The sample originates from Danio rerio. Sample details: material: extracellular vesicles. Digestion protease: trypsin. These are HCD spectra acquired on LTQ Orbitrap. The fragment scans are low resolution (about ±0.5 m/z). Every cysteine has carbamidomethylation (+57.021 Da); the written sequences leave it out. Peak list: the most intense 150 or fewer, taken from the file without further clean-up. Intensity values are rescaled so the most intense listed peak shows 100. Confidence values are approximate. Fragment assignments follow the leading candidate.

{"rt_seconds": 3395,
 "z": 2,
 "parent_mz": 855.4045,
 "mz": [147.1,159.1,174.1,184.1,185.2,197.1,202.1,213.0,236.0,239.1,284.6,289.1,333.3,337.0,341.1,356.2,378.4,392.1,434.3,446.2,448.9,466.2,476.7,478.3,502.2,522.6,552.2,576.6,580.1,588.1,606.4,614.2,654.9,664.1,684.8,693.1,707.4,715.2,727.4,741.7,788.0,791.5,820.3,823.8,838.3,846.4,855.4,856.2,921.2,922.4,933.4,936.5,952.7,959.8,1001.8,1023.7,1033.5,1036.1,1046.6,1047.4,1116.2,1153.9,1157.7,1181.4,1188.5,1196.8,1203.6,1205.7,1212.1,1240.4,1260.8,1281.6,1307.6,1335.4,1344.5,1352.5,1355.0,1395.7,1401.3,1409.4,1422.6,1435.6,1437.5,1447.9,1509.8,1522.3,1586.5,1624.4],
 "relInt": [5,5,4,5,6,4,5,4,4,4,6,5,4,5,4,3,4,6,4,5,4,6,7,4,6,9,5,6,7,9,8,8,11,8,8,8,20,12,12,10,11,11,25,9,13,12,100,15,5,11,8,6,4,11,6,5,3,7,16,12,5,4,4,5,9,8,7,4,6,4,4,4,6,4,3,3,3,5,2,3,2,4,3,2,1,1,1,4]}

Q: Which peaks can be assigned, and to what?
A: 820.3 = y8 | 707.4 = y7 | 1046.6 = y10 | 1047.4 = y10 13C | 846.4 = prec-H2O++ | 933.4 = y9 | 606.4 = y6 | 664.1 = b6 | 1307.6 = y12 | 185.2 = b2-NH3 | 147.1 = y1 | 184.1 = b2-H2O | 202.1 = b2 | 174.1 = a2

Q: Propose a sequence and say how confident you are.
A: {"NSNSCTLILTEGDSAK": 0.99}

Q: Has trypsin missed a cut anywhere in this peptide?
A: None.

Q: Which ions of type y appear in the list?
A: y1, y6, y7, y8, y9, y10 and y12.